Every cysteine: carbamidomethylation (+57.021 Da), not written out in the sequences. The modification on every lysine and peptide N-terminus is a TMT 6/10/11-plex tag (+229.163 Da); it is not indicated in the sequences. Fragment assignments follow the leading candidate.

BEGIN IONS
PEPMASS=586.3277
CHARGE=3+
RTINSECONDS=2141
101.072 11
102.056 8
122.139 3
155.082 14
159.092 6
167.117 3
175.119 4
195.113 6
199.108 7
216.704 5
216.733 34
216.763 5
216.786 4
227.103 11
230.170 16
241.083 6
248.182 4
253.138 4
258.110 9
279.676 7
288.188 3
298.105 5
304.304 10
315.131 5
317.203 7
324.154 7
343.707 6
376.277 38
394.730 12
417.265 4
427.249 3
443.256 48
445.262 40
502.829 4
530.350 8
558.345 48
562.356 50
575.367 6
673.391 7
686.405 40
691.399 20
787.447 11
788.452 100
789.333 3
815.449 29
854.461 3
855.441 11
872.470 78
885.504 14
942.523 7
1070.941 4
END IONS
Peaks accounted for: 376.277 y1 | 562.356 y2 | 691.399 y3 | 788.452 y4 | 394.730 y4++ | 885.504 y5 | 443.256 y5++ | 942.523 y6 | 317.203 b1 | 445.262 b2 | 558.345 b3 | 686.405 b4 | 815.449 b5 | 872.470 b6 | 673.391 y3-H2O | 427.249 b2-H2O | 854.461 b6-H2O | 855.441 b6-NH3 | 417.265 a2 | 530.350 a3 | 155.082 int. GP | 167.117 int. PP-CO | 195.113 int. PP | 199.108 int. PE-CO | 227.103 int. PE | 258.110 int. QE | 315.131 int. QEG | 324.154 int. PPE | 101.072 imm. Q | 102.056 imm. E | 159.092 imm. W | 230.170 cleaved tag
Best candidate: SQLQEGPPEWK
Est. probability: 99%
Formula: C74[13C]8H127N17[15N]2O23
Calculated monoisotopic mass: 1755.9561 Da
Explained intensity: 84%
Neutral mass: 1755.961 Da
Order not fixed by the main ion series: none

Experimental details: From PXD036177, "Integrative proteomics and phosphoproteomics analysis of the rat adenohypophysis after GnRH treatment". Organism(s): Rattus norvegicus. Experimental condition: material: adenohypophysis; multiplexed conditions: negative control and GnRH (gonadorelin) treated. For digestion, trypsin was used. The spectra come from Q Exactive HF, and fragmentation was by HCD.